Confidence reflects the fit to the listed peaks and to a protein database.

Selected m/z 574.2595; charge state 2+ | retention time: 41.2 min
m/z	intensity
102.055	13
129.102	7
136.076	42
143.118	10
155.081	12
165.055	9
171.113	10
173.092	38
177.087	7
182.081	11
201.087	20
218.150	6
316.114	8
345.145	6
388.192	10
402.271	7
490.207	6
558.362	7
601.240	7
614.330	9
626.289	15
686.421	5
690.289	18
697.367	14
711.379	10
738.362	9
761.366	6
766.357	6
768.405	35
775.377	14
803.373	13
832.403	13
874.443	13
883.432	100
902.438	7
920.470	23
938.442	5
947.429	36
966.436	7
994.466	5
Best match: AEDAM(ox)RLYY - 99%
Modifications: oxidation on M5; Precursor error: +2.5 ppm; Intensity explained: 73%; Backbone bonds with an ion: 7 of 8; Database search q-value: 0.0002; From protein: DNA-directed RNA polymerase II subunit RPB9 (POLR2I, P36954); Precursor neutral mass: 1146.504 Da; Stretches of unproven order: A1-E2
Fragment ions:
- Imm-E, 102.055
- Imm-Y, 136.076
- a2, 173.092
- y1, 182.081
- b2, 201.087
- b3, 316.114
- y2, 345.145
- internal DAM(ox)R, 490.207
- y4, 614.330
- b6-CH4SO, 626.289
- b6, 690.289
- y5-CH4SO, 697.367
- y5, 761.366
- y6-CH4SO, 768.405
- a7, 775.377
- b7, 803.373
- y6, 832.403
- y7-CH4SO, 883.432
- b8-CH4SO, 902.438
- a8, 938.442
- y7, 947.429
- b8, 966.436

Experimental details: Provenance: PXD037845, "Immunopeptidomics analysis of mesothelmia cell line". Sample origin: Homo sapiens. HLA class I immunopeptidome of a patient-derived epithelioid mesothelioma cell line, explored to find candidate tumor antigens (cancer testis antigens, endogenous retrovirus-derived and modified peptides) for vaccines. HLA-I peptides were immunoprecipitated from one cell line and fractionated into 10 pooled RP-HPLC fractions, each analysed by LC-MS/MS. A protease was not used on the sample before the peptides were measured. The peptides were measured on Orbitrap Fusion.